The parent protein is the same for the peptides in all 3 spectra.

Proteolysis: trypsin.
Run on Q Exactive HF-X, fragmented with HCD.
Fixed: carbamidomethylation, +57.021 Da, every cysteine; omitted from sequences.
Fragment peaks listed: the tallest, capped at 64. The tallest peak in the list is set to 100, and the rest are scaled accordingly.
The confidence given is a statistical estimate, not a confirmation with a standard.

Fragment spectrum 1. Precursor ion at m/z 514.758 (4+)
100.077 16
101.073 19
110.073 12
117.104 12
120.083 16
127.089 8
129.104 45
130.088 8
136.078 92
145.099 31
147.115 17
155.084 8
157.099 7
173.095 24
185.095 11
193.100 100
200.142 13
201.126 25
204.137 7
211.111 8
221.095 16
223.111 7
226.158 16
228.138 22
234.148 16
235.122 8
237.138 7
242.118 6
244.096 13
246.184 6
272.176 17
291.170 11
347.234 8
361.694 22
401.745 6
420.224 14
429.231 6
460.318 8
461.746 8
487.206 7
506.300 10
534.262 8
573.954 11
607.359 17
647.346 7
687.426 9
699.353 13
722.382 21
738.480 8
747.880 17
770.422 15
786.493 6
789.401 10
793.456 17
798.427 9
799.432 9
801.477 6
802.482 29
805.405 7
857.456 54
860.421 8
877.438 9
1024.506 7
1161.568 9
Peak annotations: y1 +K = 147.115, y2 +G = 204.137, y3 +S = 291.170, y5 +NE = 534.262, y6 +L = 647.346, y8 +TE = 877.438, y9 +F = 1024.506, y10 +H = 1161.568, y12 2+ +HV = 699.353, y13 2+ +P = 747.880, b2 +GY = 221.095, y1-H2O = 129.104, y1-NH3 = 130.088, y15-NH3 2+ = 860.421, a2 = 193.100, immonium Q = 101.073, immonium H = 110.073, immonium F = 120.083, immonium Y = 136.078
Peptide call: GYVQNPHVHFTELNESGK (prob. 99%)
Likely also present: ATSYM[Oxidation]ILSK, 2+, precursor 515.28. Ions: b2 = 173.095, y2 = 234.148, y3 = 347.234, y4 = 460.318, y5 = 607.359, y6 = 770.422, y7 = 857.456

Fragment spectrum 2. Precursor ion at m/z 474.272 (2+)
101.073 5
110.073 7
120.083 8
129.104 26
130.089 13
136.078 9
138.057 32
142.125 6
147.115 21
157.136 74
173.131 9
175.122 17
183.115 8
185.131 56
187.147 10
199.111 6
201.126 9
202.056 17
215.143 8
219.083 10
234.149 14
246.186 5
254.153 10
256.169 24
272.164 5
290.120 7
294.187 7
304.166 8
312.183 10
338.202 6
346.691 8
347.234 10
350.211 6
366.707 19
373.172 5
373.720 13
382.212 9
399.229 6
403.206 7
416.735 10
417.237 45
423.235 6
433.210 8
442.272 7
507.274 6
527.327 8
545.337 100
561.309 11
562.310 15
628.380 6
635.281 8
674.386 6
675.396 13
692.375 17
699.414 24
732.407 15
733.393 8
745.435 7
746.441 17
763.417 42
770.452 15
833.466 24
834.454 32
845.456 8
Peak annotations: y1 +K = 147.115, y2 +S = 234.149, y3 +I = 347.234, y5 +PT = 545.337, y6 +M[Oxidation] = 692.375, y6 2+ = 346.691, y7 +A = 763.417, y7 2+ = 382.212, y8 +A = 834.454, b2 +LA = 185.131, b3 +A = 256.169, b4 +M[Oxidation] = 403.206, y1-H2O = 129.104, y1-NH3 = 130.089, y5-H2O = 527.327, y6-CH4SO = 628.380, y7-CH4SO = 699.414, y7-CH4SO 2+ = 350.211, y8-CH4SO = 770.452, a2 = 157.136, prec-CH4SO 2+ = 442.272, internal IS-CO = 173.131, internal IS-H2O = 183.115, internal TI-CO = 187.147, internal PT = 199.111, internal IS = 201.126, internal TI = 215.143, internal AM[Oxidation] = 219.083, internal AAM[Oxidation] = 290.120, internal PTIS = 399.229
Peptide call: LAAM[Oxidation]PTISK (prob. 99%)

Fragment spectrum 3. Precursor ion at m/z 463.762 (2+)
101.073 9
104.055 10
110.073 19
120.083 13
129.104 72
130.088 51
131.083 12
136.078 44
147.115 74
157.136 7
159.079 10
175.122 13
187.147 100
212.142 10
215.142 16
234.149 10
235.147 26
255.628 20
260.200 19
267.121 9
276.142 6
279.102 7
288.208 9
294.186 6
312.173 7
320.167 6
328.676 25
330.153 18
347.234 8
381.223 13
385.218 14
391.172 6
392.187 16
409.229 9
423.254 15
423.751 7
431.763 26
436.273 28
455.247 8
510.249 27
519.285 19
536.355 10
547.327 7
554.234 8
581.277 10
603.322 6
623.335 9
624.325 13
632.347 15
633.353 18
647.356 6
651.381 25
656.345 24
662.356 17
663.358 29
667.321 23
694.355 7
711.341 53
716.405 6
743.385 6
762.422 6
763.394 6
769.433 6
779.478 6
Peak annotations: y1 +K = 147.115, y2 +I = 260.200, y4 +YL = 536.355, y5 +D = 651.381, y6 +K = 779.478, b2 +M[Oxidation]K = 276.142, b3 +D = 391.172, b4 +Y = 554.234, b5 +L = 667.321, y1-H2O = 129.104, y1-NH3 = 130.088, b2-CH4SO = 212.142, b5-CH4SO = 603.322, b6-CH4SO = 716.405, prec-CH4SO 2+ = 431.763, prec-NH3 2+ = 455.247, internal DYL = 392.187, immonium M = 104.055, immonium Y = 136.078
Peptide call: M[Oxidation]KDYLIK (prob. 99%)

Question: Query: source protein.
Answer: 33 kDa chaperonin (hslO, A0A1D2KFB8, Brochothrix thermosphacta).

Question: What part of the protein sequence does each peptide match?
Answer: MKDYLIK (1-7), GYVQNPHVHFTELNESGK (88-105), LAAMPTISK (197-205).

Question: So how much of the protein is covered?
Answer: They cover 12% of the protein, 34 of its 294 residues.